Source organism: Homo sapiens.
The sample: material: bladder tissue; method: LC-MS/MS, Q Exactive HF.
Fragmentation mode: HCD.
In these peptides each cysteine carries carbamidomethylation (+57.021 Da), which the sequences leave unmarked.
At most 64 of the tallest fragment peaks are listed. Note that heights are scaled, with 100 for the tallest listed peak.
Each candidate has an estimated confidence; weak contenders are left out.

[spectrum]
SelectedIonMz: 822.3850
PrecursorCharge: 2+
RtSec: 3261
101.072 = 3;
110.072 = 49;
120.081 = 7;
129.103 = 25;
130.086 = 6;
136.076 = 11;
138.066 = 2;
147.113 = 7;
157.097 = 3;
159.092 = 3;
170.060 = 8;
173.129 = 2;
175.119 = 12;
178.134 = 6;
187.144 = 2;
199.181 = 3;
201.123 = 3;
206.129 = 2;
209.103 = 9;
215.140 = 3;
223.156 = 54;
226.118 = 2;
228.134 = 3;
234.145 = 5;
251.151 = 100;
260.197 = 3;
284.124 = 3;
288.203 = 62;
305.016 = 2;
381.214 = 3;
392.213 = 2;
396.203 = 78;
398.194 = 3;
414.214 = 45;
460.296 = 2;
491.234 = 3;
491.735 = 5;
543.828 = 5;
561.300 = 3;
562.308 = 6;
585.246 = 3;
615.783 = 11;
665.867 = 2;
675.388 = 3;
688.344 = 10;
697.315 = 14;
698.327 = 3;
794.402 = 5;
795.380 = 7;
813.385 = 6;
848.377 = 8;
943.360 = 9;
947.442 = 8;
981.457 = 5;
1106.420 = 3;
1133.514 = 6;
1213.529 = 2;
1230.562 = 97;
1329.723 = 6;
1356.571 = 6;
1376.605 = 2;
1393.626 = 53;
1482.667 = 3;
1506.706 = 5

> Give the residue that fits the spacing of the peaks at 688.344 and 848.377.
Here the gap is 160.033, a match for cysteine (C) with carbamidomethylation with its residue mass of 160.031.

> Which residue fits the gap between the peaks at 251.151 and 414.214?
A residue mass of 163.063, that of tyrosine (Y), matches the observed gap of 163.063.

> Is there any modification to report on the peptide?
No reportable modification.

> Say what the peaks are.
175.119 y_1
288.203 y_2
688.344 y_6
848.377 y_7
947.442 y_8
1133.514 y_10
1230.562 y_11
615.783 y_11++
1393.626 y_12
697.315 y_12++
1506.706 y_13
251.151 b_2
414.214 b_3
1356.571 b_12
1213.529 y_11-NH3
1376.605 y_12-NH3
396.203 b_3-H2O
223.156 a_2
813.385 precursor-H2O++
284.124 PGE internal
110.072 H immonium
136.076 Y immonium

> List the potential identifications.
* HLYPGEVCPGMDIR (firm)